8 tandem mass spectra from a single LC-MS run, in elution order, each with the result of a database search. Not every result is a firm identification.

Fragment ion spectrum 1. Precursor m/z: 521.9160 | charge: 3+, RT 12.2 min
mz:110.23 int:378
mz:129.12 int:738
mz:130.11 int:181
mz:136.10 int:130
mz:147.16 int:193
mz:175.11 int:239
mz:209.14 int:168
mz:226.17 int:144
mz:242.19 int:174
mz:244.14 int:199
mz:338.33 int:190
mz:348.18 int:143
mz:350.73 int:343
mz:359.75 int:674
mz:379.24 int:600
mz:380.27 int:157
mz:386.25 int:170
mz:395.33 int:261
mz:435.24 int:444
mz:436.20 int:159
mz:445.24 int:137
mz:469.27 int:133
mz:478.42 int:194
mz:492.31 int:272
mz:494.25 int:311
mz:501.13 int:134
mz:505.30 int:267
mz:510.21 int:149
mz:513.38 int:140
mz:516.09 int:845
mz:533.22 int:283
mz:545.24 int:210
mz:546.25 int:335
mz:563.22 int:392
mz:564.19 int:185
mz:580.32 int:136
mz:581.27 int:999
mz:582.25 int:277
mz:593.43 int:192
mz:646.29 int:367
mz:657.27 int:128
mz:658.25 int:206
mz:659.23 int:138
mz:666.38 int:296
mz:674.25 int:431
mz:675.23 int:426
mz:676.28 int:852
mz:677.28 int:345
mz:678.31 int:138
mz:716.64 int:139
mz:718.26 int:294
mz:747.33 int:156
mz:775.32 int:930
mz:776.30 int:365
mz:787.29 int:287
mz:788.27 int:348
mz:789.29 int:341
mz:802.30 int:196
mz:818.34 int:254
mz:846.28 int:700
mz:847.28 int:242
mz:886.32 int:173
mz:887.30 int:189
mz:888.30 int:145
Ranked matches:
1. RMTGSLEAHSN(deam)GFR (confidence 0.98)
Observed mass: 1562.726 Da; Order taken from the database: R1-S5, G12-F13
Fragment assignments: 129.12 [a1], 175.11 [y1], 359.75 [y6^2], 379.24 [y3], 380.27 [y3+i], 395.33 [y7^2], 492.31 [b9^2], 494.25 [y4], 533.22 [b5], 581.27 [y5], 582.25 [y5+i], 593.43 [b11^2], 646.29 [b6], 718.26 [y6], 775.32 [b7], 776.30 [b7+i], 846.28 [b8], 847.28 [b8+i]

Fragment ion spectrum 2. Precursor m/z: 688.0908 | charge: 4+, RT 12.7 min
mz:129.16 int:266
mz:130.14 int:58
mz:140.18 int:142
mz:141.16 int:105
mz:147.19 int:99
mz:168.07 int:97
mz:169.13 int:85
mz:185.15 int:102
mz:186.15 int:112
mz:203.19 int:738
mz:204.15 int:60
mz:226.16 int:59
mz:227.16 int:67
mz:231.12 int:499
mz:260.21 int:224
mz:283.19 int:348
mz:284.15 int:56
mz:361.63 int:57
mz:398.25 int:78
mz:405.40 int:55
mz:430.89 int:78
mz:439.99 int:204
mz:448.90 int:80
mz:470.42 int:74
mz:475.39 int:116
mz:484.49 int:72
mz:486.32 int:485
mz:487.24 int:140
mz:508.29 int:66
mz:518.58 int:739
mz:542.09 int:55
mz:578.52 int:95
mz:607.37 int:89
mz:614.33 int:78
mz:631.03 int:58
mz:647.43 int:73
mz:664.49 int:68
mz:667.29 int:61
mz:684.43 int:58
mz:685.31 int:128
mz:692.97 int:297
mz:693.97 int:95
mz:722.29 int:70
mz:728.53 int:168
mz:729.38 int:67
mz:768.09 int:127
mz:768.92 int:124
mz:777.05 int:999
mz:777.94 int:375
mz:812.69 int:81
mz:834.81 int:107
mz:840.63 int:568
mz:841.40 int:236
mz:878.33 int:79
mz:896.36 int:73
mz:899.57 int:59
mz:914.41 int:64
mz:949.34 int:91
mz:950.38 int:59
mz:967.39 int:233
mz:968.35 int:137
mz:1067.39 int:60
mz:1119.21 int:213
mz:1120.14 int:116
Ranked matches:
1. TEPGKPGAVDSSAPAGGNQNNN(deam)AKPEIK (confidence 0.45)
2. TEPGKPGAVDSSAPAGGNQNN(deam)NAKPEIK (confidence 0.25)
3. TEPGKPGAVDSSAPAGGN(deam)QNNNAKPEIK (confidence 0.15)
4. TEPGKPGAVDSSAPAGGNQN(deam)NNAKPEIK (confidence 0.10)
Observed mass: 2748.334 Da
Fragment assignments (top candidate): 129.16 [y1-18], 147.19 [y1], 203.19 [a2], 231.12 [b2], 260.21 [y2], 486.32 [y4], 487.24 [y4+i], 518.58 [y15^3], 542.09 [y16^3], 614.33 [y5], 664.49 [y12^2], 667.29 [b7], 685.31 [y6], 692.97 [y13^2], 728.53 [y14^2], 768.09 [y15-18^2], 777.05 [y15^2], 812.69 [y16^2], 840.63 [y26^3], 899.57 [y18^2], 914.41 [y8], 1119.21 [y23^2]

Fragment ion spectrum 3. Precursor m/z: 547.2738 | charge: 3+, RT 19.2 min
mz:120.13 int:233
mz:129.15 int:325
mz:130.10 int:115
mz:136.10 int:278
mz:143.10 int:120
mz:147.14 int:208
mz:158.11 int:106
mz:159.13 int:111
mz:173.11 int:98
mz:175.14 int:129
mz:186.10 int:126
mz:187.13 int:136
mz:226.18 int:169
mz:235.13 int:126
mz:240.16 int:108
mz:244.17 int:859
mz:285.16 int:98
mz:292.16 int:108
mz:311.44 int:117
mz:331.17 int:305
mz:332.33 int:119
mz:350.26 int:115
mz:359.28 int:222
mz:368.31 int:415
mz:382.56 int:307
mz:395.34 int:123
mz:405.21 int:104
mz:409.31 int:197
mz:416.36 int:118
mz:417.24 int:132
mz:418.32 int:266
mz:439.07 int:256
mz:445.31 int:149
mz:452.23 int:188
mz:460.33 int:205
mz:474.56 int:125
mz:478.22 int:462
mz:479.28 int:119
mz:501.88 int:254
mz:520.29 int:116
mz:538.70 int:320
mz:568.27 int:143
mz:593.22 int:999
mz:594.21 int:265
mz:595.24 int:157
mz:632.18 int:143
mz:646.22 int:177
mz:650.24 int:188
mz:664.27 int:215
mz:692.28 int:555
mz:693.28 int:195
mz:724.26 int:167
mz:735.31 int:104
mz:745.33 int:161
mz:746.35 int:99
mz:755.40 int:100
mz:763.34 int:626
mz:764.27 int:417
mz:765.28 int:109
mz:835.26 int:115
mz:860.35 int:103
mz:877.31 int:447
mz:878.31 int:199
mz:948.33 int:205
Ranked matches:
1. LPGHN(deam)GSVNAVDFSPK (confidence 0.95)
Observed mass: 1638.800 Da; Order taken from the database: L1-H4, G6-S7, V8-A10
Fragment assignments: 120.13 [Imm-F], 129.15 [y1-18], 147.14 [y1], 240.16 [a3], 244.17 [y2], 331.17 [y3], 382.56 [b8^2 or y7^2], 405.21 [b4], 439.07 [b9^2 or y8^2], 478.22 [y4], 479.28 [y4+i], 520.29 [b5], 593.22 [y5], 594.21 [y5+i], 646.22 [b7-18 or b13-18^2], 664.27 [b7], 692.28 [y6], 693.28 [y6+i], 745.33 [y7-18 or b8-18], 763.34 [y7 or b8], 860.35 [y8-17 or b9-17], 877.31 [y8 or b9], 948.33 [b10]

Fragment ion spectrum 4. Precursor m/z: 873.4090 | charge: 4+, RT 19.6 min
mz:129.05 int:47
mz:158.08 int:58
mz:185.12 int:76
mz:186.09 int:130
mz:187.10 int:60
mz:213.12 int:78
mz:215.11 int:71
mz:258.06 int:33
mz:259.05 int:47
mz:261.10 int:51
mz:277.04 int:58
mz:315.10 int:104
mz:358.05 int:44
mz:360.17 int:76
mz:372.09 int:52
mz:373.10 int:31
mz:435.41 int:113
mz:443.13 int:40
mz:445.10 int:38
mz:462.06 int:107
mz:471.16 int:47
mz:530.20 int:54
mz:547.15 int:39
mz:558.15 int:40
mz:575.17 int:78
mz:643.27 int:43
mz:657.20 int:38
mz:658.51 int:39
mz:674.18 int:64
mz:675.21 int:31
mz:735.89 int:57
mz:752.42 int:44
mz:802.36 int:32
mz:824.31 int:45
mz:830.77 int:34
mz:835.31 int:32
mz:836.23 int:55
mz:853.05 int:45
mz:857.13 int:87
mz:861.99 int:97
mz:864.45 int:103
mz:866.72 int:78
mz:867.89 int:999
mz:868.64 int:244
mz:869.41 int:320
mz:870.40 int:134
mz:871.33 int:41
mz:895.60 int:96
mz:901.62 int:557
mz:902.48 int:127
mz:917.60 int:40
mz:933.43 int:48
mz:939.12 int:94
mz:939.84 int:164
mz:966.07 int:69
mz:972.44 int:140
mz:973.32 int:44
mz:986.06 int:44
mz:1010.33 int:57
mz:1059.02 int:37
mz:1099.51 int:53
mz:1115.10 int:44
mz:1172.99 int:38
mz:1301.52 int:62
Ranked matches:
1. NAEM(ox)LVITPC(cam)DEENEKEGKGETEPEIVQQR via the M+2 peak (confidence 0.85)
2. NAEM(ox)LVITPC(cam)DEEN(deam)EKEGKGETEPEIVQQR via the M+1 peak (confidence 0.15)
Observed mass: 3489.607 Da (M+2 peak); Order taken from the database: N1-A2, P9-D11, N14-E15, K16-E21, T22-E23, P24-I26, V27-R30
Fragment assignments (top candidate): 186.09 [b2], 315.10 [b3], 435.41 [y7^2], 445.10 [b4-17], 462.06 [b4], 530.20 [y4], 547.15 [a5], 558.15 [b5-17], 575.17 [b5], 657.20 [b6-17], 674.18 [b6], 675.21 [b6+i], 861.99 [y22-18^3 or y22-17^3], 864.45 [y15^2], 867.89 [y22^3], 869.41 [y7], 901.62 [y23^3], 939.12 [y24^3], 972.44 [y25^3], 986.06 [y17^2], 1099.51 [y9], 1115.10 [y19^2]

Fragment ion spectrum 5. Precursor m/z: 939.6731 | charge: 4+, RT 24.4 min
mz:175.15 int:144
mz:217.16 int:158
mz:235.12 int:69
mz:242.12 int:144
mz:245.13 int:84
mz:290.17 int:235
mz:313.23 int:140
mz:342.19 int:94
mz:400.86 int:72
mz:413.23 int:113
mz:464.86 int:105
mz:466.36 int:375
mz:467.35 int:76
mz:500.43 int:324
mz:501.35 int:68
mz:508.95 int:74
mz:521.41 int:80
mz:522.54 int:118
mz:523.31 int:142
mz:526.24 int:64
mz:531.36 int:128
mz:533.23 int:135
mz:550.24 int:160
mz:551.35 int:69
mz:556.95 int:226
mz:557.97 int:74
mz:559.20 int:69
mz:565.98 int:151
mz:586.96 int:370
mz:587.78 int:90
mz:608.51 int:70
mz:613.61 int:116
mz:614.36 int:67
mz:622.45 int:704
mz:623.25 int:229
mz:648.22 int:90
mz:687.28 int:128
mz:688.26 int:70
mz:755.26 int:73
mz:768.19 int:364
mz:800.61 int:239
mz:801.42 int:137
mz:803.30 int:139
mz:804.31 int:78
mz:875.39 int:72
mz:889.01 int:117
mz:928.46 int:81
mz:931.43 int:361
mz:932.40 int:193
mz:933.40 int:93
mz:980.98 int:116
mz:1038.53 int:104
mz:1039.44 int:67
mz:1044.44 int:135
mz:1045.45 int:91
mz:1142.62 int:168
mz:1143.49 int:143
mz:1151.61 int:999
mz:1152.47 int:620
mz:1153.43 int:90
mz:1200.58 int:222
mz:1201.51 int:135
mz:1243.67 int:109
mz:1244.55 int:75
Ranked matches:
1. MLPHAPGVQIQAIPEDAINDES(ph)DDEDKVDKDDR (confidence 0.70)
Observed mass: 3754.663 Da
Fragment assignments: 175.15 [y1], 217.16 [a2], 245.13 [b2], 290.17 [y2], 342.19 [b3], 466.36 [b9^2], 533.23 [y4], 550.24 [b5], 551.35 [b5+i], 586.96 [b11^2], 622.45 [b12^2], 648.22 [y5], 687.28 [y17^3 or b7-17], 768.19 [y20-98^3 or y19^3], 803.30 [b8], 804.31 [b8+i], 875.39 [y7], 889.01 [y15-98^2], 931.43 [b9], 932.40 [b9+i], 980.98 [y17-98^2], 1038.53 [y18-98^2], 1044.44 [b10], 1045.45 [b10+i], 1151.61 [y20-98^2 or y19^2], 1200.58 [y20^2], 1243.67 [b12], 1244.55 [b12+i]

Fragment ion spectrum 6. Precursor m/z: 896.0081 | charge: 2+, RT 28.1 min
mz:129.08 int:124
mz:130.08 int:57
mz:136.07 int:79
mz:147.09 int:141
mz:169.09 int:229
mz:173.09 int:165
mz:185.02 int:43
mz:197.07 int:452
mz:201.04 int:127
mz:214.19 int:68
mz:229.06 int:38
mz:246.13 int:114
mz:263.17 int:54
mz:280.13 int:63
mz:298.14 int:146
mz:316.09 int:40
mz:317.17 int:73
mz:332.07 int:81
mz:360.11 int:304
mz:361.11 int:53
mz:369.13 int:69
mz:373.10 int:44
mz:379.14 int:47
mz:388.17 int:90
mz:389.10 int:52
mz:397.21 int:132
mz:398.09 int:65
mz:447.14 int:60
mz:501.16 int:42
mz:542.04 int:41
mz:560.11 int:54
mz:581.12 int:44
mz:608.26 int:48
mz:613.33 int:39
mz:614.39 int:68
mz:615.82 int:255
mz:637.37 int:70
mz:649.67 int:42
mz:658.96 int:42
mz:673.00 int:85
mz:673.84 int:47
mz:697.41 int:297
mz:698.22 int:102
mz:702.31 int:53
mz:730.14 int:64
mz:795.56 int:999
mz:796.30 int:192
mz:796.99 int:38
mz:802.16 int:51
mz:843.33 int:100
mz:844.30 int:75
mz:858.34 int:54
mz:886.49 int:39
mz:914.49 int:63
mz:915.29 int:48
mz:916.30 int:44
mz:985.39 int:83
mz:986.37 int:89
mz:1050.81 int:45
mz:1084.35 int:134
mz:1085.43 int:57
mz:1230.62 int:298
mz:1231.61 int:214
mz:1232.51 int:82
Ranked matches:
1. SLPVYPFKEDLIAAVK via the M+1 peak (confidence 0.99)
Observed mass: 1790.002 Da (M+1 peak); Order taken from the database: S1-L2, P6-K8, E9-D10
Fragment assignments: 129.08 [y1-18], 136.07 [Imm-Y], 147.09 [y1], 173.09 [a2], 201.04 [b2], 229.06 [y2-17], 246.13 [y2], 280.13 [b3-18], 298.14 [b3], 317.17 [y3], 369.13 [a4], 379.14 [b4-18], 388.17 [y4], 397.21 [b4], 501.16 [y5], 560.11 [b5], 614.39 [y6], 615.82 [y11^2], 697.41 [y12^2], 795.56 [y14^2], 858.34 [y8], 886.49 [prec-18^2], 914.49 [b8-18], 1230.62 [y11], 1231.61 [y11+i]

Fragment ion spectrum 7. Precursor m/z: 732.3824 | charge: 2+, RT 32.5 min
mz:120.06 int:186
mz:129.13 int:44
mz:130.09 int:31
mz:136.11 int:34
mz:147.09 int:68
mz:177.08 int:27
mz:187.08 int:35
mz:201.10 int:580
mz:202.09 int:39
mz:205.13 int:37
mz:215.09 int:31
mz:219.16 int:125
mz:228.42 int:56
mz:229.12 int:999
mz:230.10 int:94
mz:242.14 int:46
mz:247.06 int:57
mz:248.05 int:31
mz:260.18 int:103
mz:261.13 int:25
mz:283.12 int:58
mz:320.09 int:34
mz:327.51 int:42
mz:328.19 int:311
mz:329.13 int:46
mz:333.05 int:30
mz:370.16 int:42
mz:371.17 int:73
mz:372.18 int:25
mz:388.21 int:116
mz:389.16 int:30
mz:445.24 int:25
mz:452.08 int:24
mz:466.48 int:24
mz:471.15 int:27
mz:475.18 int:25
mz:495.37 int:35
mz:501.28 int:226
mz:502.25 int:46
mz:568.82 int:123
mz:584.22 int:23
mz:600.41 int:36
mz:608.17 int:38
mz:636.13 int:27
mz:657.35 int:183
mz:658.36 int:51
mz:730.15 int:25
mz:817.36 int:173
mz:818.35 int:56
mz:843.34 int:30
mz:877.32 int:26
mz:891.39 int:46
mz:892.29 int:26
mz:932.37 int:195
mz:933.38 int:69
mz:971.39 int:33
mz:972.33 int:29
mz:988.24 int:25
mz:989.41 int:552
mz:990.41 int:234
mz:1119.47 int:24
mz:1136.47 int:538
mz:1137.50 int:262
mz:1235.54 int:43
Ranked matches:
1. DLVFGN(deam)C(cam)GVLQLK (confidence 0.98)
Observed mass: 1462.750 Da; Order taken from the database: D1-L2
Fragment assignments: 120.06 [Imm-F], 129.13 [y1-18], 147.09 [y1], 201.10 [a2], 229.12 [b2], 242.14 [y2-18], 260.18 [y2], 328.19 [b3], 370.16 [y3-18], 371.17 [y3-17], 372.18 [y3-17+i], 388.21 [y3], 389.16 [y3+i], 475.18 [b4], 495.37 [y9^2], 501.28 [y4], 502.25 [y4+i], 568.82 [y10^2], 600.41 [y5], 657.35 [y6], 658.36 [y6+i], 817.36 [y7], 818.35 [y7+i], 932.37 [y8], 933.38 [y8+i], 989.41 [y9], 990.41 [y9+i], 1119.47 [y10-17], 1136.47 [y10], 1137.50 [y10+i], 1235.54 [y11]

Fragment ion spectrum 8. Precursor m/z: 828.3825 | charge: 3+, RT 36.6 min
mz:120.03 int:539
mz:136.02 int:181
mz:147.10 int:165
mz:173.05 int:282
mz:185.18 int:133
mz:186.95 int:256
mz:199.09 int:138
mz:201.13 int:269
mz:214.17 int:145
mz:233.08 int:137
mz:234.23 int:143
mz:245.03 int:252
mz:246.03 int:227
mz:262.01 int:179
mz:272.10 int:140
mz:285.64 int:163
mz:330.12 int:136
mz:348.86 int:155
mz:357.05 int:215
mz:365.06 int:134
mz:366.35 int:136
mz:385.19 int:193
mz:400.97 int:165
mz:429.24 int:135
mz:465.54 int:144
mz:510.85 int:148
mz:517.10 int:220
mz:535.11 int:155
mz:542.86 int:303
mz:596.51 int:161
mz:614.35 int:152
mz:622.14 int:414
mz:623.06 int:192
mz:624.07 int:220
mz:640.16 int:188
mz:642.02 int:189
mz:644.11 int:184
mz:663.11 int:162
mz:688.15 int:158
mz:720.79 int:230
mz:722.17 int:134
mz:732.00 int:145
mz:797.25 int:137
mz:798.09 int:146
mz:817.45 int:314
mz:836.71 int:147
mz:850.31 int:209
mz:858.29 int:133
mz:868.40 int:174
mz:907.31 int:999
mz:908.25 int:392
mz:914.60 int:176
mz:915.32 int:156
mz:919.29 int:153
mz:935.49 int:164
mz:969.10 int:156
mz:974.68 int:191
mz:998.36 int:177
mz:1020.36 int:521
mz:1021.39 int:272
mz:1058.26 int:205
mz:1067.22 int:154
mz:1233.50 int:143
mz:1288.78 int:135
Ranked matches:
1. EGLEDDGVESAFNVLGEVSEC(cam)VK via the M+1 peak (confidence 0.90)
Observed mass: 2482.126 Da (M+1 peak); Order taken from the database: E1-G2, L3-F12, N13-V14, E17-V18, E20-C21
Fragment assignments: 120.03 [Imm-F], 147.10 [y1], 186.95 [b2], 246.03 [y2], 272.10 [a3], 510.85 [y9^2], 517.10 [y4-18], 535.11 [y4], 542.86 [b11-18^2], 622.14 [y5], 623.06 [y5+i], 688.15 [a7], 732.00 [b14^2], 797.25 [b8-18], 850.31 [y7], 907.31 [y8], 908.25 [y8+i], 974.68 [b19^2], 1020.36 [y9], 1021.39 [y9+i], 1233.50 [y11]

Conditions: Species listed for the study: Drosophila melanogaster and Homo sapiens. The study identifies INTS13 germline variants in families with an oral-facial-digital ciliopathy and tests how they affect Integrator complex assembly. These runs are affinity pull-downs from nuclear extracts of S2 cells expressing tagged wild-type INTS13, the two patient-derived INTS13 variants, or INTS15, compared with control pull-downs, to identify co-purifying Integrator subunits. Experimental condition: strain: S2. The digesting enzyme was trypsin. Note that the instrument was Orbitrap Fusion. Fragments were measured at unit resolution, so match them within 0.5 m/z.